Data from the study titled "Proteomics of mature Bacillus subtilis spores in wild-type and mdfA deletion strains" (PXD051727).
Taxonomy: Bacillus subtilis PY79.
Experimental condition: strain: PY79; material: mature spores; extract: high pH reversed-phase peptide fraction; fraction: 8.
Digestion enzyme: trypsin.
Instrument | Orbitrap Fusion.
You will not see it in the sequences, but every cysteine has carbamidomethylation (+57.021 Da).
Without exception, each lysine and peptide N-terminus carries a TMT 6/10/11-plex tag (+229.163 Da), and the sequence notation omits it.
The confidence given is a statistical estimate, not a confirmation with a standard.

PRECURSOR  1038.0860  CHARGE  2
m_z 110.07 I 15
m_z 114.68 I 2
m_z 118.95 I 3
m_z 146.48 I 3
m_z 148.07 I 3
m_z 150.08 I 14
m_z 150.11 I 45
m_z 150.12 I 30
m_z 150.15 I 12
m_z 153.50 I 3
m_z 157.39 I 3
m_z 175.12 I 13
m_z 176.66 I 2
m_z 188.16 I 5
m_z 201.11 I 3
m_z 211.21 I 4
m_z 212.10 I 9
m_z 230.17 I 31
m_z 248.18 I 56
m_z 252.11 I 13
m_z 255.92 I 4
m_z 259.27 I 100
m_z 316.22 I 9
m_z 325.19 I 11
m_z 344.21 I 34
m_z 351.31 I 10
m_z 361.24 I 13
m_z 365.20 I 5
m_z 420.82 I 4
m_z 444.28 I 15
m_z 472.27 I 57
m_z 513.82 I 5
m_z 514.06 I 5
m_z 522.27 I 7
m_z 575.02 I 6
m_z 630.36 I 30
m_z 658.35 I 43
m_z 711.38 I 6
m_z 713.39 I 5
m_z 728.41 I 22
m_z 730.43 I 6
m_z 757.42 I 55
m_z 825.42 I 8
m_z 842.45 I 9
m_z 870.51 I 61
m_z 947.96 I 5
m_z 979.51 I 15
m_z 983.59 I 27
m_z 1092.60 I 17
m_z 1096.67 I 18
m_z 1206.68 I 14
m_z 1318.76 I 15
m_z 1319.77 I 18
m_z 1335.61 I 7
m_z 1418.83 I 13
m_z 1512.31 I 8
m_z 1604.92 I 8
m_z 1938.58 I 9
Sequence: NQWVIIIHNPVQTQR
ID confidence: near certain
Next best: nothing close
Formula: C91[13C]4H152N27[15N]O24 | Bonds covered: 10 of 14 | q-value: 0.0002 | Protein: Uncharacterized protein YjdH (yjdH, O31649) | Protein's organism: Bacillus subtilis | Measured neutral mass: 2074.157 Da
Peak assignments:
- 870.51: b5
- 472.27: b2
- 757.42: b4
- 658.35: b3
- 344.21: b1
- 230.17: intact tag
- 630.36: a3
- 983.59: b6
- 728.41: y6
- 1096.67: b7
- 1319.77: y11 isotope
- 1092.60: y9
- 444.28: a2
- 1318.76: y11
- 110.07: H immonium
- 979.51: y8
- 175.12: y1
- 252.11: internal-HN
- 325.19: internal-PVQ
- 316.22: a1
- 842.45: y7
- 212.10: internal-NP
- 825.42: y7-NH3
- 711.38: y6-NH3
- 365.20: internal-IHN